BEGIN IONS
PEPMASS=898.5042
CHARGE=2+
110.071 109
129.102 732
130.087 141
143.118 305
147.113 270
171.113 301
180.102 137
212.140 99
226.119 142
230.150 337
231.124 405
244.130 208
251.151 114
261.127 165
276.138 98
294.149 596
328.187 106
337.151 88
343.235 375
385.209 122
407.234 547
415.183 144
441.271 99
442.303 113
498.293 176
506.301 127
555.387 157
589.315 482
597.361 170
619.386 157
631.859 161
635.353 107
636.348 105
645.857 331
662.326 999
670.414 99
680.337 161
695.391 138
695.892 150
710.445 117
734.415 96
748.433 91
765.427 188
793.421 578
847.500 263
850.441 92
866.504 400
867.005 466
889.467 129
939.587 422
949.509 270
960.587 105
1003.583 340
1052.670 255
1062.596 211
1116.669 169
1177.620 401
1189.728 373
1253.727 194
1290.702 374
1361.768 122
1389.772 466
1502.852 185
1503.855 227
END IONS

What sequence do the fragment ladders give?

The precursor at m/z 898.5042 with charge 2+ has a neutral mass of 1794.994 Da.

y fragments, read from the C-terminus, starting with one water and one proton (19.018):
y1 147.113: +128.095 = K
y2 294.149: +147.036 = M(+15.99)
y3 407.234: +113.085 = L/I
y4 506.301: +99.067 = V
y5 619.386: +113.085 = L/I
y6 734.415: +115.029 = D
y7 847.500: +113.085 = L/I
y(n) 1003.583: +156.083 = a gap that may be R, or G + V (this step gives no order)
y(n) 1116.669: +113.086 = L/I
y(n) 1253.727: +137.058 = H
The gap from the last y ion to the whole peptide (MH+) is 542.27, which corresponds to a gap, left open

b series, read from the N-terminus, starting from a proton (1.007):
b2 171.113: +170.106 = a gap that may be A + V, or G + L/I (this step gives no order)
b4 415.183: +244.070 = a gap that may be D + E, or M(+15.99) + P (this step gives no order)
b6 680.337: +265.154 = a gap that may be H + K (this step gives no order)
b7 793.421: +113.084 = L/I
b8 850.441: +57.020 = G
b9 949.509: +99.068 = V
b10 1062.596: +113.087 = L/I
b11 1177.620: +115.024 = D
b12 1290.702: +113.082 = L/I
b13 1389.772: +99.070 = V
b14 1502.852: +113.080 = L/I
Gap between the last b ion and the whole peptide (MH+, less water): 275.14 = a gap that may be F + Q, or K + M(+15.99) (this step gives no order)

Given the precursor mass, the b ion at 415.183 and the y ion at 1253.727 break bonds that are 128.10 apart: K

From these steps alone: <170.106><244.070>KHLGVLDLVLM(+15.99)K. Read L as L or I.

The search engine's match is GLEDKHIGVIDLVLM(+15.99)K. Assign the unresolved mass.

- GL: calculated 170.106, observed 170.106
- ED: calculated 244.070, observed 244.070
Total: 1794.991 Da calculated, 1794.994 Da from the precursor.

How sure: 99%
Assignments: b(6)-H2O (662.326), y(1)-H2O (129.102), y(2) (294.149), b(7) (793.421), y(3) (407.234), b(11) 2+ (589.315), b(13) (1389.772), precursor-CH4SO 2+ isotope (867.005), y(9)-CH4SO (939.587), b(11) (1177.620), precursor-CH4SO 2+ (866.504), y(3)-CH4SO (343.235), b(12) (1290.702), y(11)-CH4SO (1189.728), y(9) (1003.583), y(2)-CH4SO (230.150), b(12) 2+ (645.857), a(2) (143.118), b(2) (171.113), b(9) (949.509), y(1) (147.113), y(7) (847.500), y(10)-CH4SO (1052.670), b(14) isotope (1503.855), b(10) (1062.596), internal-DK (244.130), y(11) (1253.727), a(7) (765.427), b(14) (1502.852), y(10) (1116.669), internal-LM(+15.99) (261.127), b(6) (680.337), y(5)-CH4SO (555.387), y(5) (619.386), b(13) 2+ isotope (695.892), b(4) (415.183), y(1)-NH3 (130.087), b(13) 2+ (695.391), y(4) (506.301), internal-GVID (385.209), a(13) (1361.768), internal-HI (251.151), y(4)-CH4SO (442.303), imm H (110.071), internal-VID (328.187), internal-VIDL (441.271), y(6)-CH4SO (670.414), y(2)-H2O (276.138), y(6) (734.415), b(8) (850.441)